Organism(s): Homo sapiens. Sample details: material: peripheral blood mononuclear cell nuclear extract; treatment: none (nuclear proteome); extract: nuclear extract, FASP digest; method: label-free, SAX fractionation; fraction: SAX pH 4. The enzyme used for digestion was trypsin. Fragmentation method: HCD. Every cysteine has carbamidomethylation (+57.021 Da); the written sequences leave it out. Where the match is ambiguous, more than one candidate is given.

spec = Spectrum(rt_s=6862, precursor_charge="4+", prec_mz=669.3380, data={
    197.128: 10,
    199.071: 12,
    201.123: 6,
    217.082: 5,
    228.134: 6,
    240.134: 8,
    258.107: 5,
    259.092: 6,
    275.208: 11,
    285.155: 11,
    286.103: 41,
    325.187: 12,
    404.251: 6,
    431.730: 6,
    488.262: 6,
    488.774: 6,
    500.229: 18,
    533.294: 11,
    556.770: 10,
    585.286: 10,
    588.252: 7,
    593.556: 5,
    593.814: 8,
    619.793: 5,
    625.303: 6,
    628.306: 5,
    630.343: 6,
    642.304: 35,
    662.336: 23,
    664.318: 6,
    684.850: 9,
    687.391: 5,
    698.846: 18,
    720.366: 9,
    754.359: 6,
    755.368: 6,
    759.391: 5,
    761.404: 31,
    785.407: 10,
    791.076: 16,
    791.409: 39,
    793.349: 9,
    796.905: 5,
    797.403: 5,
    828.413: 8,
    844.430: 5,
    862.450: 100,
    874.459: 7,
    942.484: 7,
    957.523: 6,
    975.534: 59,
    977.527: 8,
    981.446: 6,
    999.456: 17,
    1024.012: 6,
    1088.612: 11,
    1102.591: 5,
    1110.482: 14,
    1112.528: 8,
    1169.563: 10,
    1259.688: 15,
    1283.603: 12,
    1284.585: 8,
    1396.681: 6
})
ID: SSEPVQYHSSAELGNLLTVEEEKK
Match probability: 0.99
Other possibilities: none found
Modifications: none | Theoretical neutral mass: 2673.3134 Da | Explained intensity: 58% | Organism: Homo sapiens | Measured neutral mass: 2673.323 Da | Order not shown by the fragments: S1-E3, P4-Q6, H8-L13, G14-N15
Labelled peaks:
m/z 197.13: int PV
m/z 199.07: int SE-H2O
m/z 201.12: int TV
m/z 217.08: int SE
m/z 228.13: int VQ
m/z 259.09: int EE
m/z 275.21: y2
m/z 285.16: int LGN
m/z 286.10: b3-H2O
m/z 325.19: int PVQ
m/z 404.25: y3
m/z 431.73: y7++
m/z 533.29: y4
m/z 593.56: y21++++
m/z 630.34: y11++
m/z 662.34: y5
m/z 761.40: y6
m/z 791.08: y21+++
m/z 791.41: y21+++ iso1
m/z 862.45: y7
m/z 942.48: y17++
m/z 957.52: y8-H2O
m/z 975.53: y8
m/z 1024.01: y18++
m/z 1088.61: y9
m/z 1259.69: y11